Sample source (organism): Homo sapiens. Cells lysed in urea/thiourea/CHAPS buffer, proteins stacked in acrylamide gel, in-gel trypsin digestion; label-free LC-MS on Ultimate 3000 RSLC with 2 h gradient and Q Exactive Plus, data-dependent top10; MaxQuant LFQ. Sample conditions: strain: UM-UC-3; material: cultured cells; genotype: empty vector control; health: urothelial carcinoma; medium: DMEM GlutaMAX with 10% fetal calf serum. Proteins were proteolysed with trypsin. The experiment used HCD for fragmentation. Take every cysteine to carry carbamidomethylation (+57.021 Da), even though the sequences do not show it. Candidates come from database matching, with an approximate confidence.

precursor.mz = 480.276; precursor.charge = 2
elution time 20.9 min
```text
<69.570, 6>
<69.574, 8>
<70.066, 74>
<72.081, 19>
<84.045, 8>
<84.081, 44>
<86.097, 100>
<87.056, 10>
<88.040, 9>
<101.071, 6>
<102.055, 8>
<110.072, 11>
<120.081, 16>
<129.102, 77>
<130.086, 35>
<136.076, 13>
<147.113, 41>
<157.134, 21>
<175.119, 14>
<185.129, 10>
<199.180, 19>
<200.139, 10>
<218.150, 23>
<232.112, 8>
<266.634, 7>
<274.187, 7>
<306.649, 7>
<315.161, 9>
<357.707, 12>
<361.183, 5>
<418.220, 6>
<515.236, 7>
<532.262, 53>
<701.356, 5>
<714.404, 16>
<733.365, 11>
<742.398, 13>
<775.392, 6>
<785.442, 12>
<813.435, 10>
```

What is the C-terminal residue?
Lysine (K).

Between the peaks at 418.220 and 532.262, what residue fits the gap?
Subtraction gives 114.042, which matches the residue mass of asparagine (N) (114.043).

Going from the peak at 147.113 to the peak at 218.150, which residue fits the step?
That is a gap of 71.037, so it matches alanine (A) (residue mass 71.037).

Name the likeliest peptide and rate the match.
NFRNPLAK
Estimated confidence: firm

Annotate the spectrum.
{"86.097": "Imm-L/I", "129.102": "y1-H2O", "70.066": "Imm-P", "532.262": "b4", "84.081": "Imm-K-NH3", "147.113": "y1", "130.086": "y1-NH3", "218.150": "y2", "157.134": "int LA-CO", "120.081": "Imm-F", "714.404": "a6", "742.398": "b6", "785.442": "a7", "185.129": "int LA", "200.139": "y2-H2O", "87.056": "a1", "813.435": "b7", "315.161": "b5++", "306.649": "b5-NH3++", "266.634": "b4++", "515.236": "b4-NH3", "418.220": "b3"}

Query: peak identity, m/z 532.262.
m/z 532.262 is identified as b4, representing the first 4 residues (NFRN), charge 1+.

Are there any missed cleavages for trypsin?
Uncut after R3; total 1.